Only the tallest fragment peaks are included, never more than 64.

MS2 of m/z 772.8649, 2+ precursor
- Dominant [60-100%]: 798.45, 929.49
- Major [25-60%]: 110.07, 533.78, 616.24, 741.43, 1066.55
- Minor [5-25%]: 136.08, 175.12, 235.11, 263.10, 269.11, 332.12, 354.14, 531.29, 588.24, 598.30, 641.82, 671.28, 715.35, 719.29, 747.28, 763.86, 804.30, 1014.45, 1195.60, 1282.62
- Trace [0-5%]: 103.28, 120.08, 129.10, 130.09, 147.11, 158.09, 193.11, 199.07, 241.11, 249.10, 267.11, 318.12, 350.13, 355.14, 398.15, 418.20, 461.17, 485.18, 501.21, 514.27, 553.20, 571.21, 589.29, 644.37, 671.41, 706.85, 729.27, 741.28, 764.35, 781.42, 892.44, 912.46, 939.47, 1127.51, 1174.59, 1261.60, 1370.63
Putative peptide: DFSEHMGPILQDR
Confidence: 99%
Runners-up: none
Modified residues: none | Chemical formula: C66H101N19O22S | Calculated mass: 1543.7089 Da | Precursor error: +4.1 ppm | Cleavages seen: 11 of 12 | Species: Saccharomyces cerevisiae | Stretches of unproven order: Q11-D12
Peaks accounted for:
- 798.45: y7
- 929.49: y8
- 110.07: imm. H
- 616.24: b5
- 533.78: y9^2
- 741.43: y6
- 1066.55: y9
- 235.11: a2
- 175.12: y1
- 588.24: a5
- 715.35: y12^2
- 747.28: b6
- 263.10: b2
- 641.82: y11^2
- 531.29: y4
- 763.86: p-H2O^2
- 804.30: b7
- 1282.62: y11
- 269.11: internal HM
- 1195.60: y10
- 719.29: a6
- 332.12: b3-H2O
- 354.14: internal SEH
- 1014.45: b9
- 598.30: y10^2
- 267.11: internal EH
- 418.20: y3
- 249.10: internal EH-H2O
- 350.13: b3
- 764.35: p-NH3^2
- 781.42: y7-NH3
- 158.09: y1-NH3
- 1370.63: b12
- 120.08: imm. F
- 729.27: b6-H2O
- 461.17: b4-H2O
- 485.18: internal SEHM
- 589.29: y10-H2O^2
- 912.46: y8-NH3
- 241.11: internal HM-CO
- 514.27: y4-NH3
- 1127.51: b10
- 398.15: internal EHM
- 644.37: y5
- 501.21: internal FSEH

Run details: This one is from Saccharomyces cerevisiae. Sample conditions: material: mitochondria; genotype: wild type; method: Orbitrap Exploris 480, DDA positive mode. Digestion protease: trypsin. The method of fragmentation was HCD.